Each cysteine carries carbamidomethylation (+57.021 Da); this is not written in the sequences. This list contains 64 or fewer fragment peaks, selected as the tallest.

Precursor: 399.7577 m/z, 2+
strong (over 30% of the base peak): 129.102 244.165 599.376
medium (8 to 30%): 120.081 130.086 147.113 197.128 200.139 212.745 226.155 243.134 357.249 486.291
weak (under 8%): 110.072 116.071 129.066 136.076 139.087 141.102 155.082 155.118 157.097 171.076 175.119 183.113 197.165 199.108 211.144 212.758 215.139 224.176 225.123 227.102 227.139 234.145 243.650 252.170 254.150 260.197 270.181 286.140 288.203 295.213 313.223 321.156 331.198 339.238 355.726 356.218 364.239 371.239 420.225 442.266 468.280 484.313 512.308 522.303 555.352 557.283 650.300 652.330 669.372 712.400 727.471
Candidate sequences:
1. AKLELPK - 0.99
Theoretical neutral mass: 797.5011 Da; Intensity explained: 73%; Organism: Homo sapiens
Fragment ions:
- 147.113: y1
- 244.165: y2
- 357.249: y3
- 486.291: y4
- 243.650: y4++
- 599.376: y5
- 727.471: y6
- 364.239: y6++
- 200.139: b2
- 313.223: b3
- 442.266: b4
- 555.352: b5
- 129.102: y1-H2O
- 130.086: y1-NH3
- 226.155: y2-H2O
- 227.139: y2-NH3
- 339.238: y3-H2O
- 468.280: y4-H2O
- 355.726: y6-NH3++
- 183.113: b2-NH3
- 295.213: b3-H2O
- 211.144: LP internal
- 215.139: LE-CO internal
- 225.123: LE-H2O internal
- 243.134: LE internal
- 356.218: LEL internal
- 484.313: KLEL internal

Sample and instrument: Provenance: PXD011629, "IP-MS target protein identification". Sample details: material: SDS-PAGE gel band of immunoprecipitate; treatment: immunoprecipitation with monoclonal antibody; extract: antibody pull-down, in-gel digest. The sample was digested using trypsin. The technique used to fragment the peptides was HCD.